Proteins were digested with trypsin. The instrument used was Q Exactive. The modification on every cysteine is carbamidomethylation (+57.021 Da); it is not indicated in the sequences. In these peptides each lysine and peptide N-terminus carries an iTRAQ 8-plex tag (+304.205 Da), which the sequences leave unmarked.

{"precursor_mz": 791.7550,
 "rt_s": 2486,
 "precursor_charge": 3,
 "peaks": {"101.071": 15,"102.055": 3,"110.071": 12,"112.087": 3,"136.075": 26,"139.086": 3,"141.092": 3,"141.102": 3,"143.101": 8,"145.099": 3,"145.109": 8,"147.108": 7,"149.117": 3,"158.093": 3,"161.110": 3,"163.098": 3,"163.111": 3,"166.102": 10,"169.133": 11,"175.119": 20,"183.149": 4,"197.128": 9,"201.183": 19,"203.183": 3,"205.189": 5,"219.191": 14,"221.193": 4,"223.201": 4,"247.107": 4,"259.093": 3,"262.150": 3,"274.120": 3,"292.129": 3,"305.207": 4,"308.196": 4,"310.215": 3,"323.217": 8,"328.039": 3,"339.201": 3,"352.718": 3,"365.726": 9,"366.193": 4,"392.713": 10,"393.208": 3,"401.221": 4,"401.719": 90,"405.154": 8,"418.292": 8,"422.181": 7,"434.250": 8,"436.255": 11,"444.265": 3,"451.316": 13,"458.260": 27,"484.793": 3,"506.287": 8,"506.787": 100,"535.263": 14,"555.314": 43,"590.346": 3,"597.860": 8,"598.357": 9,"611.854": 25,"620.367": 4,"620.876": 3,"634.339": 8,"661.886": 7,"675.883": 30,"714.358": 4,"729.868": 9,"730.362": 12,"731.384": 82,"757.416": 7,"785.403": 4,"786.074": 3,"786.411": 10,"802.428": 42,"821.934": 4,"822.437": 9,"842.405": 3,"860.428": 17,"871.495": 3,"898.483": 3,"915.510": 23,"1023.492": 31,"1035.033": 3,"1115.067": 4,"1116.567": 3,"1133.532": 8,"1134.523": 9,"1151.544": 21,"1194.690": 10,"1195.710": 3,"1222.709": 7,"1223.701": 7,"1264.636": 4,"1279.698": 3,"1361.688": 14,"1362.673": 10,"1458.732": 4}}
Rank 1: ERPDLPPIQYEPVLCSR
Estimated confidence: almost certain
PTMs: only the fixed ones
Molecular formula: C98[13C]7H169N28[15N]O31S
Theoretical neutral mass: 2372.2465 Da
Error: -1.4 ppm
Matched intensity: 73%
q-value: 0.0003
Order not shown by the fragments: P3-D4
Fragment annotation:
Imm-Q: 101.071
Imm-E: 102.055
Imm-R-NH3: 112.087
Imm-Y: 136.075
y1-NH3: 158.093
internal PV-CO: 169.133
y1: 175.119
internal PV: 197.128
y2: 262.150
internal LC: 274.120
internal QY: 292.129
internal LPP: 308.196
internal PIQ: 339.201
y6^2+: 366.193
b4-H2O^2+: 392.713
b4-NH3^2+: 393.208
b4^2+: 401.719
y3-NH3: 405.154
y3: 422.181
b1: 434.250
internal PPIQ: 436.255
b5^2+: 458.260
b6^2+: 506.787
y4: 535.263
b7^2+: 555.314
b2: 590.346
b8^2+: 611.854
y5: 634.339
b9^2+: 675.883
y6-NH3: 714.358
y12^2+: 729.868
y6: 731.384
b10^2+: 757.416
b4-NH3: 785.403
parent-NH3^3+: 786.074
y13^2+: 786.411
b4: 802.428
b11^2+: 821.934
y7-H2O: 842.405
y7: 860.428
b5-NH3: 898.483
b5: 915.510
y8: 1023.492
y9-H2O: 1133.532
y9-NH3: 1134.523
y9: 1151.544
b8: 1222.709
y10: 1264.636
y11: 1361.688
y12: 1458.732